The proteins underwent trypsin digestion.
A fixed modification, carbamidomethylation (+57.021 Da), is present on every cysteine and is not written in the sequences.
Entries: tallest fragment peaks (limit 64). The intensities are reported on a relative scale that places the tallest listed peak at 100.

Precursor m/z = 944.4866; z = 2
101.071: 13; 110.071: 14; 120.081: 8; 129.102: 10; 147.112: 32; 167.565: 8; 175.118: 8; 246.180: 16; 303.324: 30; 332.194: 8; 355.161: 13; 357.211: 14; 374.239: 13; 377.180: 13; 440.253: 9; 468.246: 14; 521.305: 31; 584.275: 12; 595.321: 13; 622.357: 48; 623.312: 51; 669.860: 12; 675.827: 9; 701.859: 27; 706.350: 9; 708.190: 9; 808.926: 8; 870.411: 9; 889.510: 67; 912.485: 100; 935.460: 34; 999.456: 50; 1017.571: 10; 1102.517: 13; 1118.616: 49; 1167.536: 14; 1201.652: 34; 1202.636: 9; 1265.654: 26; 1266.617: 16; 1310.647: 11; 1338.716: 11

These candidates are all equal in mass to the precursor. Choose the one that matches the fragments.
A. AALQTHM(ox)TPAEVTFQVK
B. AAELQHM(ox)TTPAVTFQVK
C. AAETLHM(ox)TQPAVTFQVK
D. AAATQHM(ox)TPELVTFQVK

Candidate C. How many b and y ions does each candidate match? 9 for A, 11 for B, 16 for C and 8 for D.

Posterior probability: 99%
Fragment annotation:
147.112: y1
246.180: y2
374.239: y3
521.305: y4
622.357: y5
889.510: y8
1017.571: y9
1118.616: y10
1265.654: y11
701.859: y12^2
808.926: y14^2
623.312: b6
999.456: b9
1167.536: b11
584.275: b11^2
1266.617: b12
129.102: y1-H2O
357.211: y3-NH3
1201.652: y11-CH4SO
1338.716: y12-CH4SO
669.860: y12-CH4SO^2
355.161: b4-H2O
468.246: b5-H2O
706.350: b7-CH4SO
935.460: b9-CH4SO
595.321: a6
912.485: p-CH4SO^2
377.180: internal TFQ
101.071: immonium Q
110.071: immonium H
120.081: immonium F